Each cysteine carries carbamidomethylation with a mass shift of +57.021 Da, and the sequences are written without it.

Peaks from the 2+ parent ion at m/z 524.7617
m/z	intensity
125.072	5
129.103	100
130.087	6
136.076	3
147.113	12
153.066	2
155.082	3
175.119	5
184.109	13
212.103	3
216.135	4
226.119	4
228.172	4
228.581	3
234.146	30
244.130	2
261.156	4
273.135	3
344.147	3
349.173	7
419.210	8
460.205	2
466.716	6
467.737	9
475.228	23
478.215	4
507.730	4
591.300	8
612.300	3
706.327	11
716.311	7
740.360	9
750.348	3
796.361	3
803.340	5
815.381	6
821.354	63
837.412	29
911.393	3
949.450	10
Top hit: VKDDLEDSK
Reliability: 99%
Other contenders: none in contention
Modifications: none
Calculated mass: 1047.5084 Da
Share of listed intensity explained: 70%
Bonds covered: 8 of 8
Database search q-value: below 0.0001
Order not shown by the fragments: none
Peak assignments:
| m/z | ion |
|---|---|
| 129.103 | y1-18 |
| 130.087 | y1-17 |
| 147.113 | y1 |
| 216.135 | y2-18 |
| 228.172 | b2 |
| 234.146 | y2 |
| 244.130 | internal KD |
| 344.147 | internal DDL |
| 349.173 | y3 |
| 460.205 | y4-18 |
| 466.716 | y8-17^2 |
| 475.228 | y8^2 |
| 478.215 | y4 |
| 591.300 | y5 |
| 706.327 | y6 |
| 803.340 | y7-18 |
| 815.381 | b7 |
| 821.354 | y7 |
| 949.450 | y8 |

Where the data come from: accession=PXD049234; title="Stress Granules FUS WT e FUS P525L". Sampled organism(s): Homo sapiens. Experimental condition: material: stress granule immunoprecipitate; genotype: FUS P525L; treatment: anti-GFP pull-down (GFP-G3BP1); stress: sodium arsenite 0.5 mM. Proteins were digested with trypsin. Spectra were recorded on Orbitrap Exploris 480 using HCD fragmentation.